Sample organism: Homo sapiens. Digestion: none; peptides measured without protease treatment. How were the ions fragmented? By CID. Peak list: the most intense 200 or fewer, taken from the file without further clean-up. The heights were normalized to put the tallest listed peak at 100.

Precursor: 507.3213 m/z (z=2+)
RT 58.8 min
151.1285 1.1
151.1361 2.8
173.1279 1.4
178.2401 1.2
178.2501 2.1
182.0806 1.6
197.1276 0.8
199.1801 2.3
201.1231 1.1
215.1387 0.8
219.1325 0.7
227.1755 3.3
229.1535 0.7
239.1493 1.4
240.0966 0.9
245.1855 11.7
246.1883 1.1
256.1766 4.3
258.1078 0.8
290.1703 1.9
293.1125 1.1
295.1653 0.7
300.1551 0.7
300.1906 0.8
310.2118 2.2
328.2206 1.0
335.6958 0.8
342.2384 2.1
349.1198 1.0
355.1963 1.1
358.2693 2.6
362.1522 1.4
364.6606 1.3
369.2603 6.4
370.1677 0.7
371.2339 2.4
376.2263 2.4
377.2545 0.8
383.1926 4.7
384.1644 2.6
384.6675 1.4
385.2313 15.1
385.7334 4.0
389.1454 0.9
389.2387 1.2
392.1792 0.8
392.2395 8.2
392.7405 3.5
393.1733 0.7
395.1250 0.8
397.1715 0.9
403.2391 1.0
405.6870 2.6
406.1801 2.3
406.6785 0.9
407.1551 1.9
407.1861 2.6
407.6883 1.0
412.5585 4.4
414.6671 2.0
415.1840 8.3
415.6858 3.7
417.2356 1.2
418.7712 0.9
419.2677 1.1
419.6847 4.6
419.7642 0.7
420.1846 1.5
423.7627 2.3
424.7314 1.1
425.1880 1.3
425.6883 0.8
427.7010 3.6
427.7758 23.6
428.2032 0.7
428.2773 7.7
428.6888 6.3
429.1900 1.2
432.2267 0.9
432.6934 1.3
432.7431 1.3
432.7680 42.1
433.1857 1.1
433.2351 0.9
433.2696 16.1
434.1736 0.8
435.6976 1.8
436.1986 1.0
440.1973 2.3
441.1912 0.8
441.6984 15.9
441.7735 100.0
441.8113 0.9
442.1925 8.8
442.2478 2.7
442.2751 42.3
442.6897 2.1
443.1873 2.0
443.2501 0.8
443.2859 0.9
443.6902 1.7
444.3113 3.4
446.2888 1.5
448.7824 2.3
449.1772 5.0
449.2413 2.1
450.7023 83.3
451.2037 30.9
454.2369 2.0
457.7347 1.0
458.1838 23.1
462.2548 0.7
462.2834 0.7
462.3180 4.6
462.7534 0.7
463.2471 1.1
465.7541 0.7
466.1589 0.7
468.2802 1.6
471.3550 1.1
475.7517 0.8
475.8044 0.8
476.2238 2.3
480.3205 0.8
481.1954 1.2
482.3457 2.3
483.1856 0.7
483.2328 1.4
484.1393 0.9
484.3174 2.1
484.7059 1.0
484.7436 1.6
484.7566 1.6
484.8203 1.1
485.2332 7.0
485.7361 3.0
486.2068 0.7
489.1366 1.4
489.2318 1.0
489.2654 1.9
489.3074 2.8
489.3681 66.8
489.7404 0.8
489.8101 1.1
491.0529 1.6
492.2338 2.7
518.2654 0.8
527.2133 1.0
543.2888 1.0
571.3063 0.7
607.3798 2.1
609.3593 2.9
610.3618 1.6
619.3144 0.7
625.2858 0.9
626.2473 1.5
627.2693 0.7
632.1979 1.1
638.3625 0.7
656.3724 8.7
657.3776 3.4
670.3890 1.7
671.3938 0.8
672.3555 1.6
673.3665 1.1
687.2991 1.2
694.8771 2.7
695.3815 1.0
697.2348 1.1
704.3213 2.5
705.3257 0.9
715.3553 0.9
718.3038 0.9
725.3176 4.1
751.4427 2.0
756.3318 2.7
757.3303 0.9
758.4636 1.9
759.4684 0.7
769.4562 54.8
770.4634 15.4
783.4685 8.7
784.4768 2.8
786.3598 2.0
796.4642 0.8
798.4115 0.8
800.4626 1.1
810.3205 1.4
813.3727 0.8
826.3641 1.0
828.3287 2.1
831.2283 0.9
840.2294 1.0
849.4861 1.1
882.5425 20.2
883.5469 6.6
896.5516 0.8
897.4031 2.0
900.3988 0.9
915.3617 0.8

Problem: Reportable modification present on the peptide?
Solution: No, none.

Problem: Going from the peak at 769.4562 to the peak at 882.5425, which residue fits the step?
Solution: That is a gap of 113.0863, so it matches leucine or isoleucine (L/I) (residue mass 113.0841).

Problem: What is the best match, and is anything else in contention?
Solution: VREGTILIL
Conf.: very high, 99%
Alternatives: -

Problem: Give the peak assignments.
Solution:
y2 +IL 245.1855
y3 +L 358.2693
y4 +I 471.3550
y7 +EGT 758.4636
b2 +VR 256.1766
b5 +EGT 543.2888
b6 +I 656.3724
b7 +L 769.4562
b7 2+ 385.2313
b8 +I 882.5425
b8 2+ 441.7735
y2-H2O 227.1755
y8-H2O 896.5516
y8-H2O 2+ 448.7824
b2-NH3 239.1493
b6-H2O 638.3625
b7-H2O 751.4427
b7-H2O 2+ 376.2263
b8-H2O 2+ 432.7680
TIL-H2O internal 310.2118
TIL internal 328.2206
y2 iso1 246.1883
b7 2+ iso1 385.7334
b8-H2O 2+ iso1 433.2696
b6 iso1 657.3776
y7 iso1 759.4684
b7 iso1 770.4634
b8 iso1 883.5469

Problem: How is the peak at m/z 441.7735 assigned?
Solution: m/z 441.7735 is assigned as b8 2+, that is, the first 8 residues (VREGTILI), charge 2+.

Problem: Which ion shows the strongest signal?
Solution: Peak m/z 441.7735 -> b8 2+: the first 8 residues (VREGTILI), charge 2+.

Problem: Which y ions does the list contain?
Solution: y2, y3, y4 and y7.